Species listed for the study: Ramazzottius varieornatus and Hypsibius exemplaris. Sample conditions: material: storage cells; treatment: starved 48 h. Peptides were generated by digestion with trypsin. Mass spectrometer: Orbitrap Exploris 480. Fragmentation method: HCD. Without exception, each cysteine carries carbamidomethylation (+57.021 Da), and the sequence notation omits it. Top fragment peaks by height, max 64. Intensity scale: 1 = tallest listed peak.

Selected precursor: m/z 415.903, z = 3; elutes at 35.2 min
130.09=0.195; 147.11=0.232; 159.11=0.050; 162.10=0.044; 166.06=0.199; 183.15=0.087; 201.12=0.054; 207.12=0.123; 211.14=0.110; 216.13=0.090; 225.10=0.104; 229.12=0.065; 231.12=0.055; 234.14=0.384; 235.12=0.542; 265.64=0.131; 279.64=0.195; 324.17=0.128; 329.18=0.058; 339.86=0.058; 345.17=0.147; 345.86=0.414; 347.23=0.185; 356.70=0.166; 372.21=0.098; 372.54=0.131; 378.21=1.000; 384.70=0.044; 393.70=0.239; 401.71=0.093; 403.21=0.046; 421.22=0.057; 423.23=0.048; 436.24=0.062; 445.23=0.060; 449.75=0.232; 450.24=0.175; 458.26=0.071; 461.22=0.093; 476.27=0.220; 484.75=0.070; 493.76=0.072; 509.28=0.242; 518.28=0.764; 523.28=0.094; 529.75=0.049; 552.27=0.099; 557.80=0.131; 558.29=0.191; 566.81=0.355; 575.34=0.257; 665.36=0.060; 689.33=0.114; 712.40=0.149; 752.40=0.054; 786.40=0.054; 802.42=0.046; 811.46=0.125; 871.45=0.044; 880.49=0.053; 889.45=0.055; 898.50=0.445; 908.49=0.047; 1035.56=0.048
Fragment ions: y1-NH3 = 130.09; y1 = 147.11; a2 = 183.15; LS internal = 201.12; PH-CO internal = 207.12; b2 = 211.14; y2-H2O = 216.13; HS internal = 225.10; VE internal = 229.12; y2 = 234.14; PH internal = 235.12; HSV internal = 324.17; y9+++ = 345.86; y3 = 347.23; y6++ = 356.70; y10+++ = 378.21; PHSV internal = 421.22; SVHV internal = 423.23; y8++ = 449.75; b8++ = 450.24; y4-H2O = 458.26; HSVH internal = 461.22; y4 = 476.27; y9-H2O++ = 509.28; y9++ = 518.28; y10-H2O++ = 557.80; y10++ = 566.81; y5 = 575.34; y6 = 712.40; y7 = 811.46; y8-H2O = 880.49; y8 = 898.50; y9 = 1035.56
Sequence: IPHSVHVELSK
ID confidence: confident
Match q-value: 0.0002
From protein: Vitellogenin domain-containing protein (RvY_01091-1, A0A1D1UL60)
Location: 731-741
Precursor neutral mass: 1244.687 Da
Order not shown by the fragments: none